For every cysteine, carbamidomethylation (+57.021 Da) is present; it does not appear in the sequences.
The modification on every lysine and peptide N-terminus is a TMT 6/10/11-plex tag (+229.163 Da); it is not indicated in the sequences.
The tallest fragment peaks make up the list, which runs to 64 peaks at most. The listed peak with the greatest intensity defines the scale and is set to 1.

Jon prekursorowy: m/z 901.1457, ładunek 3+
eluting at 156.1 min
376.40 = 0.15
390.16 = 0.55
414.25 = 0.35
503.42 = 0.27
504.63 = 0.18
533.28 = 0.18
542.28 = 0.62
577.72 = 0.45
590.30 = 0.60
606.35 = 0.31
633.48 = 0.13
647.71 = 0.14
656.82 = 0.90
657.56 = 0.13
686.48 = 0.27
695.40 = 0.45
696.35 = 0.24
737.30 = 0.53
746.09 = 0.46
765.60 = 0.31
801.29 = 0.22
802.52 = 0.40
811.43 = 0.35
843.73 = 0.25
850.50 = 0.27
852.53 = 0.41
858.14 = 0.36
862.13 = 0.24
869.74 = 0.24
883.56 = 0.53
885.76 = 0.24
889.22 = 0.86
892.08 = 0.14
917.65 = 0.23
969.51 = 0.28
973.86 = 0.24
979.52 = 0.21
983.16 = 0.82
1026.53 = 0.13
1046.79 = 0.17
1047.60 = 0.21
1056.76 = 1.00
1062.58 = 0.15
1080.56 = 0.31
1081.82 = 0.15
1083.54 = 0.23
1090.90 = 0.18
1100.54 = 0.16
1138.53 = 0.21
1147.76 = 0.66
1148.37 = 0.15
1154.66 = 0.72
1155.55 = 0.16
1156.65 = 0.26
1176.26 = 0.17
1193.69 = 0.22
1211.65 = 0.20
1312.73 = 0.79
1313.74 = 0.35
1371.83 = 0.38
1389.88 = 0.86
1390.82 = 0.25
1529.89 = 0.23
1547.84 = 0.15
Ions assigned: 390.16 is y4; 503.42 is y5; 590.30 is y6; 737.30 is y7; 850.50 is y8; 979.52 is y9; 1080.56 is y10; 1193.69 is y11; 1389.88 is y13; 695.40 is y13++; 746.09 is y14++; 1547.84 is y15; 414.25 is b2; 969.51 is b7; 1026.53 is b8; 1083.54 is b9; 1154.66 is b10; 1211.65 is b11; 1312.73 is b12; 656.82 is b12++; 811.43 is b15++; 862.13 is b16++; 983.16 is b18++; 1056.76 is b19++; 1100.54 is b20++; 1156.65 is b21++; 1062.58 is y10-H2O; 686.48 is y13-H2O++; 802.52 is b15-H2O++; 917.65 is b17-H2O++; 1047.60 is b19-H2O++; 1147.76 is b21-H2O++; 1176.26 is b22-H2O++; 1155.55 is b10 iso1; 1313.74 is b12 iso1; 1390.82 is y13 iso1
Peptide: LAPEEEAGGAGTPVITEIFSLGGTR, probability 99%
Modified residues: only the fixed ones | Formula: C116[13C]4H194N29[15N]O40 | Theoretical neutral mass: 2700.4173 Da | Precursor mass error: -0.8 ppm | Intensity explained: 64% | Backbone bonds with an ion: 15 of 24 | Species: Homo sapiens

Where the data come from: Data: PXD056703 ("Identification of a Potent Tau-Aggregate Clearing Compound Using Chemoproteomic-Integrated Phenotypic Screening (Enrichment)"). The sample under study is from Homo sapiens. Live SH-SY5Y cells treated with probe (5 µM) ± competitor (25 µM) 30 min; lysis, CuAAC click to biotin-azide, MeOH/CHCl3 precipitation, reduction/alkylation, streptavidin enrichment, on-bead trypsin digestion, TMT labelling, fractionation; Orbitrap Fusion Lumos. Experimental condition: strain: SH-SY5Y; material: cell lysate; extract: streptavidin enrichment of probe-labelled proteins. The sample was digested using trypsin. Fragmentation: CID; instrument: Orbitrap Fusion Lumos. MS2 resolution: low (0.5 m/z tolerance).